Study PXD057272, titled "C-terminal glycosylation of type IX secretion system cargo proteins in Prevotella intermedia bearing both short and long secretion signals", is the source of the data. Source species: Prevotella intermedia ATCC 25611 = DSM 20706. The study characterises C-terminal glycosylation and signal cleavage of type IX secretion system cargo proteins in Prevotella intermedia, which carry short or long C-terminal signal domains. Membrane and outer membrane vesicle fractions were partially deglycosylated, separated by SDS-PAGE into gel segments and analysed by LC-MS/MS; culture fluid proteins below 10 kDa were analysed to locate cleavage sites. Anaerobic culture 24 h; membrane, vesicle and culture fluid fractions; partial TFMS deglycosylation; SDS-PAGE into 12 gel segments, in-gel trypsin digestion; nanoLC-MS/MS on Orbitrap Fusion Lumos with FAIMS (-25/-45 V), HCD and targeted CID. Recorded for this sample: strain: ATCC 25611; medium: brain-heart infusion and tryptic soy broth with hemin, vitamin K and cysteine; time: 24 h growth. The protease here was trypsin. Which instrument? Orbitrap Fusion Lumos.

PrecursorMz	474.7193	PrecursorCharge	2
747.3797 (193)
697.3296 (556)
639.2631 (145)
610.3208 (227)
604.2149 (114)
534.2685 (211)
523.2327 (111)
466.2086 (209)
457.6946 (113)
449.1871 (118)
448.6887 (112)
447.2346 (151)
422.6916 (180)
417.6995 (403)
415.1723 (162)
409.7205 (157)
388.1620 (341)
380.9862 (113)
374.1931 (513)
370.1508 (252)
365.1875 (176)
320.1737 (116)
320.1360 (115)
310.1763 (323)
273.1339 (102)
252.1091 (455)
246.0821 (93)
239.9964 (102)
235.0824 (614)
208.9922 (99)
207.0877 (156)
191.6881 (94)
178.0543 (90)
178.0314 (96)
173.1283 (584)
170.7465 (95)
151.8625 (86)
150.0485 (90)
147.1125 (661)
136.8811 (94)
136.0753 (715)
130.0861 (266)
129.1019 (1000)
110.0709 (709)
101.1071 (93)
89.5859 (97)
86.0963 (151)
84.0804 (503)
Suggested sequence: NHYSHYK
Estimated confidence: 0.99
PTMs: none
Chemical formula: C43H57N13O12
Error: -1.0 ppm
Neutral mass: 947.424 Da
Residues the ladder does not order: none
Peaks accounted for: 147.11: y1+; 310.18: y2+; 447.23: y3+; 534.27: y4+; 697.33: y5+; 417.70: y6++; 252.11: b2+; 415.17: b3+; 639.26: b5+; 320.14: b5++; 129.10: y1-H2O+; 130.09: y1-NH3+; 235.08: b2-NH3+; 466.21: prec-NH3++; 370.15: HYS-H2O internal; 388.16: HYS internal; 84.08: Imm-K-NH3; 101.11: Imm-K; 110.07: Imm-H; 136.08: Imm-Y